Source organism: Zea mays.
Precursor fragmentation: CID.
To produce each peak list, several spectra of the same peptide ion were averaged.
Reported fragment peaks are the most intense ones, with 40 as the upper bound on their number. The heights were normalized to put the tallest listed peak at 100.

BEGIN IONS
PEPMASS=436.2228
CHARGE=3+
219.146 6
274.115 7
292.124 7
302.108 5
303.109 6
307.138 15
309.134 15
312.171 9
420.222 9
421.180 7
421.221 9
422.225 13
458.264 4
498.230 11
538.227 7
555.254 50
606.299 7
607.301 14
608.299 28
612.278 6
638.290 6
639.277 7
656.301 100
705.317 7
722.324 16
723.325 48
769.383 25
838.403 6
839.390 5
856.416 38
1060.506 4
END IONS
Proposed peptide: VFGFSITGGEHR [0.99]
Modifications: none
Bond coverage: 7 of 11
Residues whose order the peaks leave open: V1-F2, G3-F4, G9-E10, H11-R12
Matched peaks: 219.15: a2, 274.12: internal-GFS-H2O, 292.12: internal-GFS, 312.17: y2, 498.23: y4, 538.23: y5-NH3, 555.25: y5, 638.29: y6-H2O, 639.28: y6-NH3, 656.30: y6, 769.38: y7, 838.40: y8-H2O, 839.39: y8-NH3, 856.42: y8, 1060.51: y10